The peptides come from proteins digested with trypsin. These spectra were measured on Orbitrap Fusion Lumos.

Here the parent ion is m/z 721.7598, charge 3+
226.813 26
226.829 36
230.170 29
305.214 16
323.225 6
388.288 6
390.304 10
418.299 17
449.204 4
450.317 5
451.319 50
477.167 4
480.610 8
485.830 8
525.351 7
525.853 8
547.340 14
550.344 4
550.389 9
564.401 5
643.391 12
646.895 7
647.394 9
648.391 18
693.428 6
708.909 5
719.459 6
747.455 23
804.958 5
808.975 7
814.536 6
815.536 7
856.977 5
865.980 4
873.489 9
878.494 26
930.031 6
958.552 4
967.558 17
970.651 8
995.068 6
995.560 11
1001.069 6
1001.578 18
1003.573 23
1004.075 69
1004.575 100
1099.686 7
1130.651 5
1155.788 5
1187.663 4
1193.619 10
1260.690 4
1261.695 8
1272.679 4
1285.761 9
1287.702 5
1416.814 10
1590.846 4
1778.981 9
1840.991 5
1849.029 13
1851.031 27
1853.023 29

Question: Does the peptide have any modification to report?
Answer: Modified: yes (a TMTpro tag on the N-terminus, a TMTpro tag on K9 and a TMTpro tag on K10).

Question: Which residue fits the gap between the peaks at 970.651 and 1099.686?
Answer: The difference is 129.035, which corresponds to glutamate (E), residue mass 129.043.

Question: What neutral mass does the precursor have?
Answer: Computed: 2162.258 Da. Method: (m/z − 1.00728) × 3.

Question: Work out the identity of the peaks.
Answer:
y_1 +K[+304.2071]	451.319
y_3 +SK[+304.2071]	970.651
y_3^2	485.830
y_4 +E	1099.686
y_4^2	550.344
y_5 +W	1285.761
y_5^2	643.391
y_6 +M	1416.814
y_6^2	708.909
y_8^2 +TV	808.975
y_9^2 +E	873.489
b_1 +[+304.2071]-L	418.299
b_2 +E	547.340
b_3 +T	648.391
b_4 +V	747.455
b_5 +M	878.494
b_7 +WE	1193.619
b_9^2 +SK[+304.2071]	856.977
a_1	390.304
a_4	719.459
cleaved tag	305.214

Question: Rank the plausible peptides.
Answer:
  [+304.2071]-LETVMWESK[+304.2071]K[+304.2071] | 99%

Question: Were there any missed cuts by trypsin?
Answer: 1 (after K9).

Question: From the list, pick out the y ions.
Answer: y1, y3, y4, y5, y6, y8 and y9.